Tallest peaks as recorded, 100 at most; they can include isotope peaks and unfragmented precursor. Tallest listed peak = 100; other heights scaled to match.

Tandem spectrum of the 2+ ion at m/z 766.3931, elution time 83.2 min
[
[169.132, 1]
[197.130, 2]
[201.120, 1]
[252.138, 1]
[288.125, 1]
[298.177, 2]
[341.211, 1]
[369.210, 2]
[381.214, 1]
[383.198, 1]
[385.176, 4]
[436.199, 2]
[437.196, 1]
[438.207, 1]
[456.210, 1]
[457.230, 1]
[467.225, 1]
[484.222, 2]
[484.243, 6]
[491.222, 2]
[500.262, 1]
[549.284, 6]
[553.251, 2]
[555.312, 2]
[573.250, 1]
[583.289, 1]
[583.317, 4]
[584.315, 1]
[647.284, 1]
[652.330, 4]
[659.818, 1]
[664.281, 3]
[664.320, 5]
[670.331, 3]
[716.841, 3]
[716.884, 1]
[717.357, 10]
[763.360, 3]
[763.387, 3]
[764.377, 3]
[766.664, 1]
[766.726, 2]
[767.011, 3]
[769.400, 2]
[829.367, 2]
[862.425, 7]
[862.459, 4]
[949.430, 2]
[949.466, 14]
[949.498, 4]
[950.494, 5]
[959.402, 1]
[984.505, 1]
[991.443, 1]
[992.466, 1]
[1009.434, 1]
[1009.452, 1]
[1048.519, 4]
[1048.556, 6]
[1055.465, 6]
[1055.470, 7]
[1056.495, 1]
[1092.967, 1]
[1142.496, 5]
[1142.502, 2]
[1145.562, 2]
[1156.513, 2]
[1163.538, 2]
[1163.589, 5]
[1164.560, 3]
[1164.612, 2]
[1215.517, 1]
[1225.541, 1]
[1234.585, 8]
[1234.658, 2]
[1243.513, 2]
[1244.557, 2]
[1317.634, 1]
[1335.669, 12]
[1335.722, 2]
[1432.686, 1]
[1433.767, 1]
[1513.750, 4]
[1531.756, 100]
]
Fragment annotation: {"436.199": "y3 +TC(cam)R", "549.284": "y4 +L", "664.320": "y5 +D", "763.387": "y6 +V", "862.459": "y7 +V", "949.466": "y8 +S", "1048.556": "y9 +V", "1163.589": "y10 +D", "1335.669": "y12 +TA", "197.130": "b2 +VP", "298.177": "b3 +T", "369.210": "b4 +A", "484.243": "b5 +D", "583.317": "b6 +V", "670.331": "b7 +S", "769.400": "b8 +V", "647.284": "y5-NH3", "1145.562": "y10-H2O", "1317.634": "y12-H2O", "659.818": "y12-NH3++", "652.330": "b7-H2O", "169.132": "a2", "385.176": "int(PTAD)", "584.315": "b6 isotope"}
Rank 1: VPTADVSVVDLTC(cam)R
Confidence: almost certain, 99%
Calculated mass: 1530.7712 Da | Share of listed intensity explained: 28% | Cleavages seen: 10 of 13 | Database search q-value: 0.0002 | Residues the ladder does not order: V1-P2, T12-R14

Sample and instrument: Species of origin: Fasciola hepatica. The sample: material: extracellular vesicles from excretory-secretory products; time: adult stage, 5 h culture; extract: gravity flow dialysis isolation. Digestion protease: trypsin.